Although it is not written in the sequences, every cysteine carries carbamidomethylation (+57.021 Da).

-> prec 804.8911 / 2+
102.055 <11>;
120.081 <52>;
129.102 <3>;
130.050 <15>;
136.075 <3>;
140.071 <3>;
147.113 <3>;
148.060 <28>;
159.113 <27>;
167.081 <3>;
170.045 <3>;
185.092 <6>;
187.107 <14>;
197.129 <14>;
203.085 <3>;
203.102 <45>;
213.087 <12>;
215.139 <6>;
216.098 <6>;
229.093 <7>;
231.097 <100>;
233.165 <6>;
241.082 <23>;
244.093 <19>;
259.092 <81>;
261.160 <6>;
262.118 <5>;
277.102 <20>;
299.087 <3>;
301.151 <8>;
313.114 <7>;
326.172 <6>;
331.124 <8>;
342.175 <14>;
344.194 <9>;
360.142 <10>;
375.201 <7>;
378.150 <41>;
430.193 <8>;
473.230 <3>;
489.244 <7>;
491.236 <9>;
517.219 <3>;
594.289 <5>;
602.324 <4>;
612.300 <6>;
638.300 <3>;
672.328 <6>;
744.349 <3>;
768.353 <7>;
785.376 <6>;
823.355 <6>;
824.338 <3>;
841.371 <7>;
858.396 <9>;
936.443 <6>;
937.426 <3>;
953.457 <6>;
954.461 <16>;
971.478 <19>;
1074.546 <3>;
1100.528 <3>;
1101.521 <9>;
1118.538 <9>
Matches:
#1 SVNESLNNLFITEE (near certain, 99%)
PTMs: none | Elemental formula: C69H109N17O27 | Calculated monoisotopic mass: 1607.7679 Da | Precursor mass error: -0.1 ppm | Cleavages seen: 11 of 13 | Protein match: Clathrin heavy chain 1 (CLTC, Q00610) | Position in protein: 1462-1475 | Taxon: Homo sapiens | Peptide ends: one end was not made by the enzyme | Residues the ladder does not order: S1-V2, L6-N7
Assigned peaks:
102.055 <11> immonium E;
120.081 <52> immonium F;
129.102 <3> unknown;
130.050 <15> y1-H2O;
136.075 <3> unknown;
140.071 <3> unknown;
147.113 <3> unknown;
148.060 <28> y1;
159.113 <27> a2;
167.081 <3> unknown;
170.045 <3> unknown;
185.092 <6> unknown;
187.107 <14> b2;
197.129 <14> internal IT-H2O;
203.085 <3> unknown;
203.102 <45> internal TE-CO;
213.087 <12> internal TE-H2O;
215.139 <6> internal IT;
216.098 <6> internal NE-CO;
229.093 <7> internal NN;
231.097 <100> internal TE;
233.165 <6> internal LF-CO;
241.082 <23> unknown;
244.093 <19> internal NE;
259.092 <81> y2-H2O;
261.160 <6> internal LF;
262.118 <5> unknown;
277.102 <20> y2;
299.087 <3> unknown;
301.151 <8> b3;
313.114 <7> internal NES-H2O;
326.172 <6> unknown;
331.124 <8> internal NES;
342.175 <14> internal LNN;
344.194 <9> unknown;
360.142 <10> y3-H2O;
375.201 <7> internal NLF;
378.150 <41> y3;
430.193 <8> b4;
473.230 <3> y4-H2O;
489.244 <7> internal NNLF;
491.236 <9> y4;
517.219 <3> b5;
594.289 <5> unknown;
602.324 <4> unknown;
612.300 <6> b6-H2O;
638.300 <3> y5;
672.328 <6> unknown;
744.349 <3> b7;
768.353 <7> unknown;
785.376 <6> unknown;
823.355 <6> unknown;
824.338 <3> unknown;
841.371 <7> b8-NH3;
858.396 <9> b8;
936.443 <6> unknown;
937.426 <3> unknown;
953.457 <6> b9-H2O;
954.461 <16> b9-NH3;
971.478 <19> b9;
1074.546 <3> y9-H2O;
1100.528 <3> b10-H2O;
1101.521 <9> b10-NH3;
1118.538 <9> b10

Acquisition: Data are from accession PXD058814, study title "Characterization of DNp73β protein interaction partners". The sample was prepared from Homo sapiens. Recorded for this sample: strain: Saos-2; material: cells; genotype: adenoviral overexpression of DNp73beta; extract: co-immunoprecipitate. The sample was digested using trypsin. Recorded with HCD fragmentation (instrument: Q Exactive HF).